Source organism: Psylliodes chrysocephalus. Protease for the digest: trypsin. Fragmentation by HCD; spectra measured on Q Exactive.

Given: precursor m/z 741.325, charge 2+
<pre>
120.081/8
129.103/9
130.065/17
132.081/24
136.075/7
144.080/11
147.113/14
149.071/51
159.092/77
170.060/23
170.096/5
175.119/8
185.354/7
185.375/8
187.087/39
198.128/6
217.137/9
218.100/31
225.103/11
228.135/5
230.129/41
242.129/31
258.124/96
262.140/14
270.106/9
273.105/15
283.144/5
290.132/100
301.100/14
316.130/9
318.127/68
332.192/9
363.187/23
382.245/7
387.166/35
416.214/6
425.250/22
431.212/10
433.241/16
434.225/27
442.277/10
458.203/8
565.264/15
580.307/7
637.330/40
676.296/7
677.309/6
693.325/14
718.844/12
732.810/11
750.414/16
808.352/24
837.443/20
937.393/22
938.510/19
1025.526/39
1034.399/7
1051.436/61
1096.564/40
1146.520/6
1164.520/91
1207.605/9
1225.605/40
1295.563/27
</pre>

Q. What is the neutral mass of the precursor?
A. Taking the proton mass 1.00728 off the m/z and then multiplying by 2 gives 1480.635 Da.

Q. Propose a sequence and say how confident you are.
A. WMLNEDQMATDK 99%

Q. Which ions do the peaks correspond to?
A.
129.10,y1-18
147.11,y1
159.09,imm. W
228.14,int. LN
262.14,y2
290.13,a2
318.13,b2
363.19,y3
416.21,y4-18
431.21,b3
434.23,y4
565.26,y5
676.30,y6-17
693.33,y6
732.81,prec-17^2
808.35,y7
937.39,y8
1051.44,y9
1146.52,y10-18
1164.52,y10
1295.56,y11
Looks chimeric with: AWEASTSIGFTNAK (2+, m/z 741.86): b2 258.12, y3 332.19, b3 387.17, y4 433.24, b4 458.20, y5 580.31, y6 637.33, y7 750.41, y8 837.44, y10 1025.53, y11 1096.56, y12 1225.61